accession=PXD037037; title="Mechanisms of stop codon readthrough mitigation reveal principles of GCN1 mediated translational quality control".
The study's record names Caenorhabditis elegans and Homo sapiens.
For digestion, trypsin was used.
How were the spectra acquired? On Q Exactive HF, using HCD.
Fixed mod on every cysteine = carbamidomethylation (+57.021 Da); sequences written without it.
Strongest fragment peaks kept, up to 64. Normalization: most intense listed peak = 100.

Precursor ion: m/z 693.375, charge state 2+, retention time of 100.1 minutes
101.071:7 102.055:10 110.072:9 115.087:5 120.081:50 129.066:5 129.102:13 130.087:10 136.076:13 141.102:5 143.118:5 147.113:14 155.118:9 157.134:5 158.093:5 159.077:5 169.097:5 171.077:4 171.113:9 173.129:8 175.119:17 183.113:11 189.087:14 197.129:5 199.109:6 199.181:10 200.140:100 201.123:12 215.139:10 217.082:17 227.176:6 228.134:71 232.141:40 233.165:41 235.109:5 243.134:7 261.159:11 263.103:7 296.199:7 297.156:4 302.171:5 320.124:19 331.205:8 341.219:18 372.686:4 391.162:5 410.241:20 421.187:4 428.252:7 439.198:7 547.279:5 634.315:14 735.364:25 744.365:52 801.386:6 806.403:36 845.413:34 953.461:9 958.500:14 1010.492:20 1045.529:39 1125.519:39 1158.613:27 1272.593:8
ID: NILSITPASAADGR
Assignment confidence: 99%
Modifications: none | Chemical formula: C58H100N18O21 | Calculated mass: 1384.7310 Da | Explained intensity: 53% | Cleavages seen: 7 of 13 | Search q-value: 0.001 | From protein: WSN domain-containing protein (CELE_W03F11.4, O01777) | Position in protein: 459-472 | Taxon: Caenorhabditis elegans | Measured neutral mass: 1384.735 Da | Stretches of unproven order: N1-I2, P7-D12
Fragment matches: 175.12 -> y_1 | 232.14 -> y_2 | 744.37 -> y_8 | 372.69 -> y_8^2+ | 845.41 -> y_9 | 958.50 -> y_10 | 1045.53 -> y_11 | 1158.61 -> y_12 | 228.13 -> b_2 | 341.22 -> b_3 | 428.25 -> b_4 | 158.09 -> y_1-NH3 | 410.24 -> b_4-H2O | 200.14 -> a_2 | 141.10 -> internal PA-CO | 159.08 -> internal AS | 169.10 -> internal PA | 171.11 -> internal TP-CO | 173.13 -> internal LS-CO | 183.11 -> internal LS-H2O | 197.13 -> internal IT-H2O | 199.11 -> internal TP | 199.18 -> internal IL-CO | 201.12 -> internal LS | 215.14 -> internal IT | 227.18 -> internal IL | 302.17 -> internal SIT